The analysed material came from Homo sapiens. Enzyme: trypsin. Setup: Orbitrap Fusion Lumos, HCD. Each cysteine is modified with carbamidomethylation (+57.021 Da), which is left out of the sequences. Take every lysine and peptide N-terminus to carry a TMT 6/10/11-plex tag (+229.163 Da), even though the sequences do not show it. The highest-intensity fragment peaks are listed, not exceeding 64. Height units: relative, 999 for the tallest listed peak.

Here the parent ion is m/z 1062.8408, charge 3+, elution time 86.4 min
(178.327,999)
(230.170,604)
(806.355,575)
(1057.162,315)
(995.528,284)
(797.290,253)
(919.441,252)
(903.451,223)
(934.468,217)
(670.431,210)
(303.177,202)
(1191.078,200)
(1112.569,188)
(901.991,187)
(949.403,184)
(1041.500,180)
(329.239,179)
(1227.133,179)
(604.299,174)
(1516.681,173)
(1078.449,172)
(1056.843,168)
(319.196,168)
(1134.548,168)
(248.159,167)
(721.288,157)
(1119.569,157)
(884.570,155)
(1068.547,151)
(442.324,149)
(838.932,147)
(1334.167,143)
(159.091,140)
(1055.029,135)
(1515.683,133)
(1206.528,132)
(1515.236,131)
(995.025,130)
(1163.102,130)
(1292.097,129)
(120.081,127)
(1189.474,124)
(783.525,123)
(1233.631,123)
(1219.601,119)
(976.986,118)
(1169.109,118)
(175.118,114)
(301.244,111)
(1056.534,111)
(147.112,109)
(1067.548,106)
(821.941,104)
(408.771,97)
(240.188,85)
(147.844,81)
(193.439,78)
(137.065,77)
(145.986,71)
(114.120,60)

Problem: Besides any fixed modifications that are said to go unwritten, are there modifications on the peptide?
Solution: No, nothing to report.

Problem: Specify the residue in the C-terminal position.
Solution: R, that is, arginine.

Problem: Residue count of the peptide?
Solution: Its length is 21 residues.

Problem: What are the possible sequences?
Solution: MNESDIWFEEKLQEVECEEQR (confidence 99%)

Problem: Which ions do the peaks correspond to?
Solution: 175.118 y1 | 303.177 y2 | 721.288 y5 | 949.403 y7 | 1078.449 y8 | 1206.528 y9 | 838.932 y11²⁺ | 903.451 y12²⁺ | 1041.500 y14²⁺ | 1134.548 y15²⁺ | 1191.078 y16²⁺ | 1292.097 y18²⁺ | 604.299 b3 | 806.355 b5 | 919.441 b6 | 934.468 b11²⁺ | 1055.029 b13²⁺ | 1119.569 b14²⁺ | 1169.109 b15²⁺ | 1233.631 b16²⁺ | 1189.474 y9-NH3 | 1056.843 precursor-H2O³⁺ | 1057.162 precursor-NH3³⁺ | 120.081 immonium F | 159.091 immonium W | 230.170 whole tag

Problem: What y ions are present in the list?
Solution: y1, y2, y5, y7, y8, y9, y11, y12, y14, y15, y16 and y18.